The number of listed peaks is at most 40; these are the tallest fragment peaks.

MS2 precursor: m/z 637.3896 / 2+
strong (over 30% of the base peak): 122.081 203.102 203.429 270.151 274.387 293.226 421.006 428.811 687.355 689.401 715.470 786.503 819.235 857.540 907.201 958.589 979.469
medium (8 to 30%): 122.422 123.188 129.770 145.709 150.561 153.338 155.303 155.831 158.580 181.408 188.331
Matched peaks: 715.470 [y7], 786.503 [y8], 857.540 [y9], 958.589 [y10], 203.102 [b2]
Leading candidate: TTLTAAIATVLAK
Confidence: fairly confident, 90%
Modified residues: none; Chemical formula: C57H104N14O18; Theoretical neutral mass: 1272.7653 Da; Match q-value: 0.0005; Protein's organism: Staphylococcus aureus; Residues whose order the peaks leave open: I7-K13

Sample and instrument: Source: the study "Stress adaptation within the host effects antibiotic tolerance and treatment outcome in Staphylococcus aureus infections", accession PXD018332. Material from Staphylococcus aureus was analysed. Conditions of this sample: extract: insoluble protein fraction, trypsin digest. Digest: trypsin. Measurements were performed with Q Exactive as the instrument.